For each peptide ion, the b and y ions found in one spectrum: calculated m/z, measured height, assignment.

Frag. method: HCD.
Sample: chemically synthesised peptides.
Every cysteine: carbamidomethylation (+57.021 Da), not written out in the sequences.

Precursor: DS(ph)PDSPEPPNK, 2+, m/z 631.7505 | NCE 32
	147.1128 / 4 = y1
	261.1557 / 4 = y2
	283.0326 / 7 = b2
	341.1819 / 4 = y6++
	358.2085 / 16 = y3
	384.6980 / 1 = y7++
	455.2613 / 100 = y4
	490.7378 / 18 = y9++
	584.3038 / 4 = y5
	681.3566 / 51 = y6
	768.3887 / 27 = y7
	883.4156 / 28 = y8
	980.4683 / 11 = y9

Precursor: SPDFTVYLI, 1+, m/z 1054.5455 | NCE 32
	185.0921 / 19 = b2
	245.1860 / 9 = y2
	300.1190 / 100 = b3
	447.1874 / 57 = b4
	548.2351 / 62 = b5
	647.3035 / 47 = b6
	810.3668 / 19 = b7

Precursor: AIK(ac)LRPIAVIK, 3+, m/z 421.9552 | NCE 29
	147.1128 / 26 = y1
	185.1284 / 10 = b2
	260.1969 / 18 = y2
	312.7132 / 3 = b5++
	355.2340 / 4 = b3
	359.2653 / 2 = y3
	361.2396 / 7 = b6++
	398.7738 / 5 = y7++
	417.7816 / 3 = b7++
	430.3024 / 3 = y4
	453.3002 / 2 = b8++
	455.3158 / 27 = y8++
	540.3686 / 100 = y9++
	596.9106 / 20 = y10++
	624.4191 / 2 = b5
	640.4392 / 7 = y6
	721.4719 / 18 = b6
	834.5560 / 3 = b7
	1004.6615 / 4 = b9

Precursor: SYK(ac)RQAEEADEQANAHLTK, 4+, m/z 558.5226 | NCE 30
	147.1128 / 50 = y1
	248.1605 / 44 = y2
	251.1026 / 34 = b2
	342.1954 / 6 = y6++
	353.1876 / 19 = b5++
	361.2445 / 31 = y3
	377.7140 / 17 = y7++
	388.7061 / 28 = b6++
	421.2082 / 22 = b3
	441.7432 / 16 = y8++
	453.2274 / 31 = b7++
	498.3035 / 36 = y4
	506.2645 / 17 = y9++
	517.7487 / 38 = b8++
	553.2673 / 19 = b9++
	563.7780 / 35 = y10++
	569.3406 / 39 = y5
	577.3093 / 15 = b4
	599.2966 / 48 = y11++
	604.2941 / 21 = y16+++
	610.7808 / 44 = b10++
	660.9960 / 60 = y17+++
	663.8179 / 44 = y12++
	675.3021 / 33 = b11++
	683.3835 / 89 = y6
	705.3679 / 19 = b5
	715.3504 / 6 = y18+++
	728.3392 / 26 = y13++
	754.4206 / 100 = y7
	776.4050 / 30 = b6
	882.4792 / 38 = y8
	905.4476 / 32 = b7
	1011.5218 / 5 = y9
	1034.4901 / 15 = b8
	1126.5487 / 19 = y10
	1197.5858 / 6 = y11
	1220.5542 / 6 = b10